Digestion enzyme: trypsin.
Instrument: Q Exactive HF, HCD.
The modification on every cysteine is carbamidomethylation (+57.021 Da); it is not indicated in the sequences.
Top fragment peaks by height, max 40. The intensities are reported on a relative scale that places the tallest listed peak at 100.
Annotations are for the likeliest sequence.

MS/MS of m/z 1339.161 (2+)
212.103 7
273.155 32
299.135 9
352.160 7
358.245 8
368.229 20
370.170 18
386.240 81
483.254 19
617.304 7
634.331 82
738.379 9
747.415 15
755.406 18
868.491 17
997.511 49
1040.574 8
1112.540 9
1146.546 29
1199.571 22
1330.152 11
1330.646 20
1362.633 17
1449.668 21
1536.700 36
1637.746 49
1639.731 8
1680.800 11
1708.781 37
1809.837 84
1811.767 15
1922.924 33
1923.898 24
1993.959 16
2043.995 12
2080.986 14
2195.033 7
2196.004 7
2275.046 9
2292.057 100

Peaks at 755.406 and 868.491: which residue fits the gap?
The two peaks differ by 113.085; this matches leucine or isoleucine (L/I), residue mass 113.084.

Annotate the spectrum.
634.331 y(5); 747.415 y(6) +L; 997.511 y(8) +SY; 1112.540 y(9) +D; 1199.571 y(10) +S; 1362.633 y(11) +Y; 1449.668 y(12) +S; 1536.700 y(13) +S; 1637.746 y(14) +T; 1708.781 y(15) +A; 1809.837 y(16) +T; 1922.924 y(17) +I; 1993.959 y(18) +A; 2080.986 y(19) +S; 2195.033 y(20) +N; 1146.546 y(21)^2+ +P; 273.155 b(3) +SGK; 386.240 b(4) +I; 755.406 b(8); 868.491 b(9) +I; 1040.574 b(11) +TA; 1680.800 b(17); 2043.995 b(20) +SYL; 617.304 y(5)-NH3; 2275.046 y(21)-NH3; 368.229 b(4)-H2O; 738.379 b(8)-NH3; 358.245 a(4); 1330.152 precursor-H2O^2+; 1330.646 precursor-NH3^2+; 212.103 int(PN); 299.135 int(PNS); 370.170 int(PNSA); 483.254 int(PNSAI)

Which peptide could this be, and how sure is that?
SGKIPNSAITATSSYSDSYLPQYAR (99%)